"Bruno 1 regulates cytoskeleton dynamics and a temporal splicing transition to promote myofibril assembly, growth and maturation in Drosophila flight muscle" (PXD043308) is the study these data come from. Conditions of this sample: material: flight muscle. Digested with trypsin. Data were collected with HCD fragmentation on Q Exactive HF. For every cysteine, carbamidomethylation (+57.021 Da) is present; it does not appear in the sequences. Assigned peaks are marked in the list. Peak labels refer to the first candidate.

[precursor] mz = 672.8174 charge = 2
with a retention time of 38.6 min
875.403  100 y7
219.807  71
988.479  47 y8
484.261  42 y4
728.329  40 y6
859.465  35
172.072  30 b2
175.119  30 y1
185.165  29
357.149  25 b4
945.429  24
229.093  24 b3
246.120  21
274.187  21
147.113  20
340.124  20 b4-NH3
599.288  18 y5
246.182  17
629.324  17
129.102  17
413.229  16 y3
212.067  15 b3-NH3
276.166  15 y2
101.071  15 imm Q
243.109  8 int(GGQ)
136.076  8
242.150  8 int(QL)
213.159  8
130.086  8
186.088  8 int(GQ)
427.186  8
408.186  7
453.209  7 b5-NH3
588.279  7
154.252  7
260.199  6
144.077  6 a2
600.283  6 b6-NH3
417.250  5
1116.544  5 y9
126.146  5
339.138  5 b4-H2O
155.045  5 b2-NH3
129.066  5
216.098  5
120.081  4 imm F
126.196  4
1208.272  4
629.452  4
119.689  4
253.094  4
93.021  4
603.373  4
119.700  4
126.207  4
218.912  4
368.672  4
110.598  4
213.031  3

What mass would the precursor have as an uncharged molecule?
Take the m/z, subtract 1.00728, multiply what remains by 2, and you get 1343.620 Da.

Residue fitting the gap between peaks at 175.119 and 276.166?
A difference of 101.047 is observed; it matches threonine (T), residue mass 101.048.

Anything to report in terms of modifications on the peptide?
No, none to report.

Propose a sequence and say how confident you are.
NGGQLFEDAHTR
ID confidence: confident
Other possibilities: none close